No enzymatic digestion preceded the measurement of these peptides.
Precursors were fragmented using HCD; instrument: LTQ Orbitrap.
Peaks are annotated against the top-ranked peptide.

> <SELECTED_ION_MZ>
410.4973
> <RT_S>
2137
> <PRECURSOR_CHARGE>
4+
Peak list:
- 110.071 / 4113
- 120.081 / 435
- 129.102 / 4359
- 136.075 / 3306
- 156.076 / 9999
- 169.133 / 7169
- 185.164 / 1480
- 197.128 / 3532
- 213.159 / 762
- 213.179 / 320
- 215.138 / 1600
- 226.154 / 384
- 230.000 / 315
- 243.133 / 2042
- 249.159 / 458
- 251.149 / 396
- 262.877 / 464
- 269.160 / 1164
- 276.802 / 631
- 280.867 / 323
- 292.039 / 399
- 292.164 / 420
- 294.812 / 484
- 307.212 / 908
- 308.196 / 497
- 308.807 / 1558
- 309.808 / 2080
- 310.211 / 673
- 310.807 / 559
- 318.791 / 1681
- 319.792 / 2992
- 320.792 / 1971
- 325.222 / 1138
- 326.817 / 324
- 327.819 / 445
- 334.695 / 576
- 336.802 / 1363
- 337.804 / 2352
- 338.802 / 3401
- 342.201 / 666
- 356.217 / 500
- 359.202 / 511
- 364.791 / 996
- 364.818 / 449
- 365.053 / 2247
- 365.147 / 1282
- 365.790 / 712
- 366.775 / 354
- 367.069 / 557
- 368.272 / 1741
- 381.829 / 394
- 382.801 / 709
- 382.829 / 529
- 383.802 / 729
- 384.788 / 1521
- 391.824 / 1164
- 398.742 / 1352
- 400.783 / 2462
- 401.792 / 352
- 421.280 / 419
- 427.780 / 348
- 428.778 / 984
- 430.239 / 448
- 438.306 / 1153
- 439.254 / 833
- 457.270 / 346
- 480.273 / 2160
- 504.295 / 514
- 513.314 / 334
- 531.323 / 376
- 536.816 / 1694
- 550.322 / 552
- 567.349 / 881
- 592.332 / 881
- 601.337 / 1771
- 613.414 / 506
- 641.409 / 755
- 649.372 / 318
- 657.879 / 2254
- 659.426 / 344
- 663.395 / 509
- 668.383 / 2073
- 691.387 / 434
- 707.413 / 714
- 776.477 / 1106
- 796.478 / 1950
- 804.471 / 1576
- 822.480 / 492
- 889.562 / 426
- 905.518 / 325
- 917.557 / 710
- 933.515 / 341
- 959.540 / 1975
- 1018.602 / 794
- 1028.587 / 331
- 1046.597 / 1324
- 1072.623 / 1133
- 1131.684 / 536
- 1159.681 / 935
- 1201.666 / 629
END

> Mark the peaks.
y1 +H at 156.08, y2 +L at 269.16, y6 at 668.38, y6++ at 334.70, y7 +K at 796.48, y7++ at 398.74, y8 +Y at 959.54, y8++ at 480.27, y9 +L at 1072.62, y9++ at 536.82, y10 +E at 1201.67, y10++ at 601.34, y11++ +I at 657.88, y12++ +V at 707.41, y13+++ +P at 504.30, b2 +KP at 226.15, b3 +V at 325.22, b4 +I at 438.31, b5 +E at 567.35, y2-H2O at 251.15, y10-H2O++ at 592.33, y11-NH3++ at 649.37, b3-H2O at 307.21, b3-NH3 at 308.20, b4-NH3 at 421.28, b5-NH3 at 550.32, PVI internal at 310.21, VIE internal at 342.20, IEL internal at 356.22, PVIE internal at 439.25, imm H at 110.07, imm Y at 136.08

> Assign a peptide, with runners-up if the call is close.
* KPVIELYKSRGVLH, probability 99%

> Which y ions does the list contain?
y1, y2, y6, y7, y8, y9, y10, y11, y12 and y13.

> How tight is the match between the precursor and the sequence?
The m/z should be 410.4977 in theory, so the error is -1.0 ppm.

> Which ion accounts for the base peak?
The ion y1 accounts for m/z 156.076: the last residue (H), charge 1+.